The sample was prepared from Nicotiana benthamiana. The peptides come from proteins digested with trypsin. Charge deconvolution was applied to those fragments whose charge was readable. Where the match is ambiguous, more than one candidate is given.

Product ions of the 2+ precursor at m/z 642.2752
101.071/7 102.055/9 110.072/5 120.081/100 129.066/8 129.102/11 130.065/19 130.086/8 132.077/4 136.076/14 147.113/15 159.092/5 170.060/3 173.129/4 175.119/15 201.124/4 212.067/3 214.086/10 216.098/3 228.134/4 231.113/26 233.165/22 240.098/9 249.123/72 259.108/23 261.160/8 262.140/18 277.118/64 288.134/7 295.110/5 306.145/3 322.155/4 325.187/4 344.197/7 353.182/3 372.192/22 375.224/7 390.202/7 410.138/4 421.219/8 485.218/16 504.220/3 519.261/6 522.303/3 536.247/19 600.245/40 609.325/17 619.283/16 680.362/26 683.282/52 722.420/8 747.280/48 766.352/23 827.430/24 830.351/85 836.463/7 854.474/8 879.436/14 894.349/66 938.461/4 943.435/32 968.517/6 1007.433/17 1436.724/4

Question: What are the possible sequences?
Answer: EFIFM(ox)DYM(ox)R
Reliability: almost certain

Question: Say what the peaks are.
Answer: a1 at 102.055, immonium F at 120.081, immonium Y at 136.076, y1 at 175.119, int FI-CO at 233.165, a2 at 249.123, b2-H2O at 259.108, int FI at 261.160, b2 at 277.118, int FM(ox) at 295.110, y2 at 322.155, b3-H2O at 372.192, b3 at 390.202, int FM(ox)D at 410.138, y3-CH4SO at 421.219, y3 at 485.218, y7(2+) at 504.220, b4-H2O at 519.261, y4-CH4SO at 536.247, y4 at 600.245, y5-CH4SO at 683.282, y5 at 747.280, y6-CH4SO at 830.351, y6 at 894.349, y7-CH4SO at 943.435, y7 at 1007.433

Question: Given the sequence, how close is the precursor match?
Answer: We calculate m/z 642.2754, so the error is -0.3 ppm.

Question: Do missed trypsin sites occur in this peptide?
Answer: None present.